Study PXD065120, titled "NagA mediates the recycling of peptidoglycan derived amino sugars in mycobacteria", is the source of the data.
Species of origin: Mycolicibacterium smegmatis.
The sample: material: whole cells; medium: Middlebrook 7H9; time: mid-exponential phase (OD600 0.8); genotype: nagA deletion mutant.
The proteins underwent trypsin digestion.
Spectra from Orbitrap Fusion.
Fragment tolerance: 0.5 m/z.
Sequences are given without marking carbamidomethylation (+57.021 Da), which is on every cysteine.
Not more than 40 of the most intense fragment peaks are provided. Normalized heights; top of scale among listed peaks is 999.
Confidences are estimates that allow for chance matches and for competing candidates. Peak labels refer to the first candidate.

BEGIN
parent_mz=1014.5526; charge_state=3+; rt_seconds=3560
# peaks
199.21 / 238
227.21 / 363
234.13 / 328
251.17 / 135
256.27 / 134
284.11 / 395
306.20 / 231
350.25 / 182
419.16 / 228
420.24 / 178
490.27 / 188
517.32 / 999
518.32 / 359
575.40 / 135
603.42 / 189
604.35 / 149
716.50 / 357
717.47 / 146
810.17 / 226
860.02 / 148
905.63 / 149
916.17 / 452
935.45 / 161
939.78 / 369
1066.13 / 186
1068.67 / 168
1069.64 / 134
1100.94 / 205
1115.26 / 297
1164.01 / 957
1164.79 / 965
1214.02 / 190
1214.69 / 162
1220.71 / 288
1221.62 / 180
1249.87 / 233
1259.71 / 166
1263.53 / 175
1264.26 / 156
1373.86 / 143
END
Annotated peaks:
199.21  a2
227.21  b2
234.13  y2
420.24  y3
517.32  y4
518.32  y4 M+1
575.40  a6 or b16(3+)
603.42  b6
716.50  b7
717.47  b7 M+1
1068.67  y10
1069.64  y10 M+1
1115.26  y20(2+)
1164.01  y21(2+)
1214.02  b23(2+)
1263.53  b24(2+)
Candidates:
1) ILAPAHLPQEQSQRPGHIPGAINVPWSK	probable, 90%
Modifications: none
Molecular formula: C138H217N41O37
Theoretical neutral mass: 3040.6359 Da
Matched intensity: 47%
Backbone bonds with an ion: 9 of 27
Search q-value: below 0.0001
Source protein: Putative thiosulfate sulfurtransferase (MSMEG_5789, A0R4C9)
Measured neutral mass: 3040.636 Da
Order not shown by the fragments: A3-H6, Q9-I18, P19-N23, S27-K28